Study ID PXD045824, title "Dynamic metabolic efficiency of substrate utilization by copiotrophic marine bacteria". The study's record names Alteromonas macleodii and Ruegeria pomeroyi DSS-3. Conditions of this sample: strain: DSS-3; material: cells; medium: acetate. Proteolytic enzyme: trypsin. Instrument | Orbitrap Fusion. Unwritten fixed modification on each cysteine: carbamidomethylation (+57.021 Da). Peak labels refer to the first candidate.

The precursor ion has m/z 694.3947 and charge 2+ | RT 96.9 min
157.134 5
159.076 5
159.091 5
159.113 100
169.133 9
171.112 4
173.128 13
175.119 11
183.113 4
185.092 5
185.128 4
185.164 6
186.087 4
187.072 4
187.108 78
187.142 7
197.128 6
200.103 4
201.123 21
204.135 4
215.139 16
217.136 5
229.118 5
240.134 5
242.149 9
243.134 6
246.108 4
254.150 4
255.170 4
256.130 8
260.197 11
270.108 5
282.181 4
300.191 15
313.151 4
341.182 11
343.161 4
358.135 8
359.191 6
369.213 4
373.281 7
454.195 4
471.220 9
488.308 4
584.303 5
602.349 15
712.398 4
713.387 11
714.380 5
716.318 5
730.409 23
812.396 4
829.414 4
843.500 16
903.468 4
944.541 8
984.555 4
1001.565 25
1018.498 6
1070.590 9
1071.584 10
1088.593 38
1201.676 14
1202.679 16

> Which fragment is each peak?
260.197: y2 +LK
373.281: y3 +I
488.308: y4 +D
602.349: y5 +N
730.409: y6 +Q
843.500: y7 +I
944.541: y8 +T
1001.565: y9 +G
1088.593: y10 +S
1201.676: y11 +L
187.108: b2 +SV
300.191: b3 +L
712.398: y6-H2O
713.387: y6-NH3
1070.590: y10-H2O
282.181: b3-H2O
369.213: b4-H2O
159.113: a2
159.076: internal GT
173.128: internal LS-CO
183.113: internal LS-H2O
187.142: internal TI-CO
197.128: internal TI-H2O
201.123: internal LS
215.139: internal TI
229.118: internal DI
242.149: internal IQ
246.108: internal SGT
343.161: internal NDI
358.135: internal QND
359.191: internal LSGT
471.220: internal IQND
1071.584: y10-H2O 13C
1202.679: y11 13C

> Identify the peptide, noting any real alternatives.
SVLSGTIQNDILK 99%

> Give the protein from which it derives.
Methylmalonyl-CoA mutase (SPO1105, Q5LUE9, Ruegeria pomeroyi), residues 177 to 189.

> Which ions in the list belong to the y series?
y2, y3, y4, y5, y6, y7, y8, y9, y10 and y11.

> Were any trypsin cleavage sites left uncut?
None.